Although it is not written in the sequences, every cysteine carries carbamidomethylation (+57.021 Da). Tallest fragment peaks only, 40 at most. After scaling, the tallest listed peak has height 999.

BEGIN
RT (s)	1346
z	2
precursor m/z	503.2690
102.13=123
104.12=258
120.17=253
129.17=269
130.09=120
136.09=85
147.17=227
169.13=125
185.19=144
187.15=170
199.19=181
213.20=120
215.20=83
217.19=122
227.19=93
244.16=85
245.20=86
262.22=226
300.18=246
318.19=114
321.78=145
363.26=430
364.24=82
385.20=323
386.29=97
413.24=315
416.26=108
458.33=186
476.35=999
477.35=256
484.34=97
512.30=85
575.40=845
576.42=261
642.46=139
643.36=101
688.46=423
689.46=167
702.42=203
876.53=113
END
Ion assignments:
147.17	y1
262.22	y2
363.26	y3
476.35	y4
575.40	y5
688.46	y6
876.53	y8
187.15	b2
318.19	b3
129.17	y1-H2O
244.16	y2-H2O
245.20	y2-NH3
458.33	y4-H2O
169.13	b2-H2O
300.18	b3-H2O
413.24	b4-H2O
512.30	b5-H2O
102.13	a1
104.12	Imm-M
364.24	y3 iso1
477.35	y4 iso1
576.42	y5 iso1
689.46	y6 iso1
Leading candidate: EGMLVLTDK (firm, 99%)
Elemental formula: C43H76N10O15S; Calculated monoisotopic mass: 1004.5212 Da; Precursor mass error: +2.2 ppm; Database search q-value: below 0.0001; From protein: PH domain-containing protein (Nmar_0006, A9A4Z7); Observed mass: 1004.523 Da; Order not shown by the fragments: none

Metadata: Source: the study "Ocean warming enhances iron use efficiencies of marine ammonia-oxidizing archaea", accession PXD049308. Organism(s): Nitrosopumilus maritimus SCM1. The sample: strain: SCM1; material: whole cells; medium: trace metal clean medium with 1 mM ammonia. The proteins were cleaved with trypsin. Spectrometer: Orbitrap Fusion. Fragment m/z values are accurate only to about 0.5.